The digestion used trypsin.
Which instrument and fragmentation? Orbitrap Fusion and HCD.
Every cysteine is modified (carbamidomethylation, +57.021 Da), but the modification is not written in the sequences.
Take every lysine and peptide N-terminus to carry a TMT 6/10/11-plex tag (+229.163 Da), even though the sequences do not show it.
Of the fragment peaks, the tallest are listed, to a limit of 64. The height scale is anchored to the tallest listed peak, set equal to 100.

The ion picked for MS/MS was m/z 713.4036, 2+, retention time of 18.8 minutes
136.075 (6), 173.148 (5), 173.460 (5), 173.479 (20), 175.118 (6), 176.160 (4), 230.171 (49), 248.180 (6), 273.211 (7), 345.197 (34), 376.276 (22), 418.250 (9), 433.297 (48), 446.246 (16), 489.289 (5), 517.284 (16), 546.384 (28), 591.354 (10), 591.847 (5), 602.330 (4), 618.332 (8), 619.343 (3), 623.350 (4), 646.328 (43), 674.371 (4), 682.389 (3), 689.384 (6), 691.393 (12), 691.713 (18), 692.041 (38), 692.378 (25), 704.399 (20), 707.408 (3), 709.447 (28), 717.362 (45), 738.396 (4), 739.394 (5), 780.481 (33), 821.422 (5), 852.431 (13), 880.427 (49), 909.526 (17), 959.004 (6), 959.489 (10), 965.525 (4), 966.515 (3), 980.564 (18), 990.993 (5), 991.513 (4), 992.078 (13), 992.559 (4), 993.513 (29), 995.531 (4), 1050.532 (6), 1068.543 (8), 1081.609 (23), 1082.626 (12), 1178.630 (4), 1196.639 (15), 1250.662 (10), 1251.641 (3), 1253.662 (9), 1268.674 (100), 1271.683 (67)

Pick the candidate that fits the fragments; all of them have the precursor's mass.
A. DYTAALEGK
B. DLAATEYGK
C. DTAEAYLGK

Which one? C, DTAEAYLGK. Matching the b and y ions to the spectrum gives 6 for A, 6 for B and 16 for C.

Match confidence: almost certain, 99%
Labelled peaks: 230.171 tag ion | 880.427 b_6 | 433.297 y_2 | 717.362 b_5 | 646.328 b_4 | 345.197 b_1 | 780.481 y_5 | 993.513 b_7 | 546.384 y_3 | 709.447 y_4 | 1081.609 y_8 | 376.276 y_1 | 704.399 prec-H2O^2 | 980.564 y_7 | 909.526 y_6 | 517.284 b_3 | 446.246 b_2 | 852.431 a_6 | 418.250 a_2 | 618.332 a_4 | 1050.532 b_8 | 136.075 immonium Y | 489.289 a_3